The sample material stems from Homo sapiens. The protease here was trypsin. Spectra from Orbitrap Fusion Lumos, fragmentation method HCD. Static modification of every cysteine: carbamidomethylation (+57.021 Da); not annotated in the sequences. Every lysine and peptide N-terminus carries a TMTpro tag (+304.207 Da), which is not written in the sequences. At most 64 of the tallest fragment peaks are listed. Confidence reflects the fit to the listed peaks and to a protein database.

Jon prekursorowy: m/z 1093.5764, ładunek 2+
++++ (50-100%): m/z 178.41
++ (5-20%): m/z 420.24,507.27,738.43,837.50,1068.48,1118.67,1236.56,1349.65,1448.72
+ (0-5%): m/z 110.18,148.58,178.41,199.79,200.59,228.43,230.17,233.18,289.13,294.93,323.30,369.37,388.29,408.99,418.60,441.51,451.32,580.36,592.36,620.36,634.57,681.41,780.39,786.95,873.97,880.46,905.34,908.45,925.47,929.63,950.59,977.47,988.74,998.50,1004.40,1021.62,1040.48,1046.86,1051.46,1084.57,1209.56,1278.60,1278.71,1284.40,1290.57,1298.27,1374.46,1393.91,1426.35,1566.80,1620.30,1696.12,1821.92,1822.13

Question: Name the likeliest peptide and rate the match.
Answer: DSICQCPALVGTEK [99%]

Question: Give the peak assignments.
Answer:
420.24	b1
451.32	y1
507.27	b2
580.36	y2
592.36	a3
620.36	b3
681.41	y3
738.43	y4
780.39	b4
837.50	y5
880.46	a5
908.45	b5
950.59	y6
1021.62	y7
1040.48	a6
1051.46	b6-NH3
1068.48	b6
1084.57	prec-H2O++
1118.67	y8
1236.56	b8
1278.71	y9
1349.65	b9
1448.72	b10
1566.80	y11

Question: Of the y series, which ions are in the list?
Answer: y1, y2, y3, y4, y5, y6, y7, y8, y9 and y11.